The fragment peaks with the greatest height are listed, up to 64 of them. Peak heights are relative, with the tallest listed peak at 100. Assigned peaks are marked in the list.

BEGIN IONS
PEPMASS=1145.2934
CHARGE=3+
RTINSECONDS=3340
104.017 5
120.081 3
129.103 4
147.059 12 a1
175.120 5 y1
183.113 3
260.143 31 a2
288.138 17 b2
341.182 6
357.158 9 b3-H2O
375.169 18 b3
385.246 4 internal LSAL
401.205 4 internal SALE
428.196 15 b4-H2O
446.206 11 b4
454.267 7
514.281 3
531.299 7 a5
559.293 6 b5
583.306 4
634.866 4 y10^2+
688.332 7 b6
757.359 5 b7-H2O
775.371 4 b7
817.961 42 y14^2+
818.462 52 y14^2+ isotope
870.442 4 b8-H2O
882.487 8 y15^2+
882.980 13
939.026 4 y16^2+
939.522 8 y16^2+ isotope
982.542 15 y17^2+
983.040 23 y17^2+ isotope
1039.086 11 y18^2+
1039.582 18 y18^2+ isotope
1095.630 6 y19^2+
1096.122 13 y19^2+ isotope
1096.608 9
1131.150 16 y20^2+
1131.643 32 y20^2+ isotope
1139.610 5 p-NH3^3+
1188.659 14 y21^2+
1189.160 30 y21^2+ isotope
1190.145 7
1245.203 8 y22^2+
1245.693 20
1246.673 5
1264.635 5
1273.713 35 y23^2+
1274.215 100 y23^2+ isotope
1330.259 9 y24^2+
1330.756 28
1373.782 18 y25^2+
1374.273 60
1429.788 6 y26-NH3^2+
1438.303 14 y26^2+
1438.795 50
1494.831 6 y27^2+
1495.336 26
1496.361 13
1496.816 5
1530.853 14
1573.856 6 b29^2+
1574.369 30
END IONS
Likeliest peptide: C[Propionamide]LSALESLGLDALLSIEPPTAPWRGKVEQIR (0.70)

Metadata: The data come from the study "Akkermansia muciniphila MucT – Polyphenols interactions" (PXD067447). Taxon: Akkermansia muciniphila ATCC BAA-835. Cell pellets lysed by sonication in Tris buffer, proteins reduced, alkylated and trypsin digested; peptides analysed by nanoLC-MS/MS on an nLC1000 with an Orbitrap Exploris 480. The sample: strain: MucT (ATCC BAA-835); material: cells; medium: basal medium; treatment: vehicle control; time: 12 h. Protease used: trypsin. Which instrument and fragmentation? Orbitrap Exploris 480 and HCD.